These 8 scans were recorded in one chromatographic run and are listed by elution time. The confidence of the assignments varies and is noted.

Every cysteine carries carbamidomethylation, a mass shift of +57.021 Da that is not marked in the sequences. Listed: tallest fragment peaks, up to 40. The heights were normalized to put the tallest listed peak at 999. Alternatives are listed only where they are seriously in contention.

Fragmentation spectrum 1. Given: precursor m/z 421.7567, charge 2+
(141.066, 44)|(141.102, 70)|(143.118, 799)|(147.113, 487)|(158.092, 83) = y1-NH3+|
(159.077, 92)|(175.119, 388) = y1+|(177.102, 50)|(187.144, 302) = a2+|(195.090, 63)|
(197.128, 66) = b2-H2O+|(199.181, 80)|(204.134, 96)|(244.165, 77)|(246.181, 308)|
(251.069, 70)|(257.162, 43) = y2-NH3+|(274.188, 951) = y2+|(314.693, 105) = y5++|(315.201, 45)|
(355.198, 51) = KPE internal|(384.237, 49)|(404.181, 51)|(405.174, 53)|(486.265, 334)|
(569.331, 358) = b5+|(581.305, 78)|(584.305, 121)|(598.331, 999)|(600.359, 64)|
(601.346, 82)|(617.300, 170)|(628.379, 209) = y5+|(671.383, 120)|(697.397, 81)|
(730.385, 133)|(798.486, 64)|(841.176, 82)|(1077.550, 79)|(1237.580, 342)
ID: TLKPEVR [35%]

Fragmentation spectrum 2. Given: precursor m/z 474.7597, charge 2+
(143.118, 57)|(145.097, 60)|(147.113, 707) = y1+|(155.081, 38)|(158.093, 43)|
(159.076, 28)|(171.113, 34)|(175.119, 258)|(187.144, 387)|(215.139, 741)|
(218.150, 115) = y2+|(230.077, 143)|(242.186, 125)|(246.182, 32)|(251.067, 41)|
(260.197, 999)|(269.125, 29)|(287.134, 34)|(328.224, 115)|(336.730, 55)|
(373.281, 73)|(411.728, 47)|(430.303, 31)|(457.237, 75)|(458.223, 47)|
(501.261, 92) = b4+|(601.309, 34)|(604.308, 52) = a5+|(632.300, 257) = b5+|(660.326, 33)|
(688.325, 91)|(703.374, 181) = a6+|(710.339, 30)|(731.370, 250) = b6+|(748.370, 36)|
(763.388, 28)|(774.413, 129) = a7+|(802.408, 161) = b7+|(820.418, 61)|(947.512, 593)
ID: NRVMMVAK [60%]

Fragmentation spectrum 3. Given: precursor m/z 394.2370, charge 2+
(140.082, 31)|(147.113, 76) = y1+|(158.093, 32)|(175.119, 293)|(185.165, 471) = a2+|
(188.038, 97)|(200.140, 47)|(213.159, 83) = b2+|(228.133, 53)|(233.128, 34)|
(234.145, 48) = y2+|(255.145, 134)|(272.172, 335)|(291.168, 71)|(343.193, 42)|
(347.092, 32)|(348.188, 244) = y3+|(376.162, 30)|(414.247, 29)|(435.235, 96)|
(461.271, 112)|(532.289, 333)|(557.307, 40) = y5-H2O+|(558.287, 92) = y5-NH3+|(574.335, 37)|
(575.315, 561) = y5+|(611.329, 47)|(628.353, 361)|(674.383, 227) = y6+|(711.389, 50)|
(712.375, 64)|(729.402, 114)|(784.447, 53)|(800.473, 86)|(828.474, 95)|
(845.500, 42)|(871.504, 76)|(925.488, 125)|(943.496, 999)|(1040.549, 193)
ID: LVLNNSK [80%]
Apparently also in the isolation window: TRRVDTVDPPYPR/4 at m/z 393.71, with y1+ 175.119, y2+ 272.172, y3+ 435.235, y4+ 532.289, b5+ 628.353, b6+ 729.402, b7+ 828.474, b8+ 943.496, b9+ 1040.549

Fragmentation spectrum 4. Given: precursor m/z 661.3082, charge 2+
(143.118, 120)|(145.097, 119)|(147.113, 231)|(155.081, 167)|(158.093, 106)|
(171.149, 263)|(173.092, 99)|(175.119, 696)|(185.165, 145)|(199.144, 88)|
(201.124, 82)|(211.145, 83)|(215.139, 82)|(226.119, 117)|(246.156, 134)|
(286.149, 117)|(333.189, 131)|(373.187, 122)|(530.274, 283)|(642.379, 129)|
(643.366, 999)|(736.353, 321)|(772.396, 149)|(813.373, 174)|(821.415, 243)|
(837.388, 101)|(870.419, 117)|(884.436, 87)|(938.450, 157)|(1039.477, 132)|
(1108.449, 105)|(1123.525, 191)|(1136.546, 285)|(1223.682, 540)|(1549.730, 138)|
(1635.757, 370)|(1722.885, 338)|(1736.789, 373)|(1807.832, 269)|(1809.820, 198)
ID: no reliable match

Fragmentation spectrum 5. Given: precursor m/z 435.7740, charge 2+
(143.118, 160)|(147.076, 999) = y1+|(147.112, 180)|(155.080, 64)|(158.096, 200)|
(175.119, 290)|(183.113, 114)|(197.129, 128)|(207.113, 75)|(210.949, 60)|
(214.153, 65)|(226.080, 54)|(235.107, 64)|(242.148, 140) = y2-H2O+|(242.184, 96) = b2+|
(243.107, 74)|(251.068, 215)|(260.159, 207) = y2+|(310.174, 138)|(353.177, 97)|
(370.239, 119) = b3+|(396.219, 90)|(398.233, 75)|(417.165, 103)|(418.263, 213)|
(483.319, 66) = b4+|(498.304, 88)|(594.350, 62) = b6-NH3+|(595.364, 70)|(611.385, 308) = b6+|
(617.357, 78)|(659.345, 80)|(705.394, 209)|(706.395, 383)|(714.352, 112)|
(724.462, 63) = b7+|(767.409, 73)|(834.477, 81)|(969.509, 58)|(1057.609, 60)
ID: LKQIGALQ [70%]

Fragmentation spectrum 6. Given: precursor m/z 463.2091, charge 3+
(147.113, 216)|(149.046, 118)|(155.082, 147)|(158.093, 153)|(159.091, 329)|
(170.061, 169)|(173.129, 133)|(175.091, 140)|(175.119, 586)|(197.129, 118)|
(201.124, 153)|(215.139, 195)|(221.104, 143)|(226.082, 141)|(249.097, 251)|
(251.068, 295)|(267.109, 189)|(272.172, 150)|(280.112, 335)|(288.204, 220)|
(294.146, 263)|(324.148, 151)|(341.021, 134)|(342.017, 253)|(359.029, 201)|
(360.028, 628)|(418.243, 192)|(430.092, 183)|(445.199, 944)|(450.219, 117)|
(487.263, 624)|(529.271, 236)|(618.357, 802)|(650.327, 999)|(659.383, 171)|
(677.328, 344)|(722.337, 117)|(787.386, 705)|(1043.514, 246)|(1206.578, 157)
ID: unidentified

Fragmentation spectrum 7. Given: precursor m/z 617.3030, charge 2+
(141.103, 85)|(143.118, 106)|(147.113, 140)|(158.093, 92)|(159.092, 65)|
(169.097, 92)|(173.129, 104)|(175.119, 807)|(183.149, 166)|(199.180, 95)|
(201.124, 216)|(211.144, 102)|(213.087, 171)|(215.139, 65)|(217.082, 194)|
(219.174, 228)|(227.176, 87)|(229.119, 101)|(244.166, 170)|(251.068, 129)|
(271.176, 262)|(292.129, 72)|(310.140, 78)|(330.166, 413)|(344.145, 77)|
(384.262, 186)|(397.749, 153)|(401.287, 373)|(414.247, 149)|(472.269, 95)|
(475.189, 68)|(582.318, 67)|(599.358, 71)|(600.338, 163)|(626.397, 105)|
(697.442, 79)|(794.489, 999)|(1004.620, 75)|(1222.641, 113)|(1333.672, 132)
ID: no reliable match

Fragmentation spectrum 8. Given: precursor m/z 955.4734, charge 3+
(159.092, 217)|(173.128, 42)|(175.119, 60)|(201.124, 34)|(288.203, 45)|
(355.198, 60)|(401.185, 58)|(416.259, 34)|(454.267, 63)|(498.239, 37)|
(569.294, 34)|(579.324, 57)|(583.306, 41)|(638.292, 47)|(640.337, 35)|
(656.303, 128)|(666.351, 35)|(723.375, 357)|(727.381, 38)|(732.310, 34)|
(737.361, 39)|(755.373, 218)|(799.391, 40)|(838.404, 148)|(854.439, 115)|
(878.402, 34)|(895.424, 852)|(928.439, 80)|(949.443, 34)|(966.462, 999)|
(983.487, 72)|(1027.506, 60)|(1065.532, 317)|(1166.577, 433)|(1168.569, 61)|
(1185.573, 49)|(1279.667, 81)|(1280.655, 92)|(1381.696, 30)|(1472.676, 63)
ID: unknown

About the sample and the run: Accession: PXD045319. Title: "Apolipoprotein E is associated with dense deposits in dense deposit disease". Material from Homo sapiens was analysed. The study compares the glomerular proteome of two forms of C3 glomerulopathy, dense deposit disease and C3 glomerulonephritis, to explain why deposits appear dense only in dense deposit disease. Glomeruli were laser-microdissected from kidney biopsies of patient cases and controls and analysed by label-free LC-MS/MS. Conditions of this sample: material: laser-microdissected glomeruli (FFPE kidney biopsy); clinical group: C3 glomerulonephritis. Proteolysis was carried out with trypsin.